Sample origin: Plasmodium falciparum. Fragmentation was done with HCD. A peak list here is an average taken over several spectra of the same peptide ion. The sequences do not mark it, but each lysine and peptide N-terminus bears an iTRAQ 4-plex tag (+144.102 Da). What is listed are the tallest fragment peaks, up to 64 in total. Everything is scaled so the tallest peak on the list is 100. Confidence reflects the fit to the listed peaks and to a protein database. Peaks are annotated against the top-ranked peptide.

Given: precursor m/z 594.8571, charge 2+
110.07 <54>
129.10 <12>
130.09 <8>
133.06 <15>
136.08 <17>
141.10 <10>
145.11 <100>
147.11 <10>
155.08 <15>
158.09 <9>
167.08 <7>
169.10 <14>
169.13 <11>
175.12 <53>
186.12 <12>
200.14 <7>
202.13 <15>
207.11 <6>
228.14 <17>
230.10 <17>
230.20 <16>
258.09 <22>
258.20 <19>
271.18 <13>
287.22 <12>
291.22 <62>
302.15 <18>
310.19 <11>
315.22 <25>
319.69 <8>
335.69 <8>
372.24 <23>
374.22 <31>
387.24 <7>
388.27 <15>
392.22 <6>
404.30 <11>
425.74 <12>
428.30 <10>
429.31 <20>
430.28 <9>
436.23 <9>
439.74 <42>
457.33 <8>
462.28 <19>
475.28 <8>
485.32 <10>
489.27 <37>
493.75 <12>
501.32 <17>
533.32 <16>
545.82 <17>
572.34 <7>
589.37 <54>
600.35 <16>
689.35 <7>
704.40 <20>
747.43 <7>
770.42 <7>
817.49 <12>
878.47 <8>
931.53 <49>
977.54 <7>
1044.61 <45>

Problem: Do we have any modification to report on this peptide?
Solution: None.

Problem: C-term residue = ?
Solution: Arginine [R].

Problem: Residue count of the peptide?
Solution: 9 residues.

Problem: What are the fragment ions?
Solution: y1 +R at 175.12; y5 at 589.37; y6 +D at 704.40; y7 +I at 817.49; y8 +N at 931.53; b1 +I at 258.20; b2 +N at 372.24; b3 +I at 485.32; b4 +D at 600.35; y1-17 at 158.09; y2-17 at 271.18; b6-18 at 770.42; a1 at 230.20; a3 at 457.33; whole tag at 145.11

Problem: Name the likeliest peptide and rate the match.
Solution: INIDTSILR
ID confidence: 0.99

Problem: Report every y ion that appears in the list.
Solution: y1, y5, y6, y7 and y8.

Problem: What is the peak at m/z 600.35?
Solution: The signal at m/z 600.35 corresponds to b4, namely the first 4 residues (INID), charge 1+.

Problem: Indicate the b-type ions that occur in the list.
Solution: b1, b2, b3 and b4.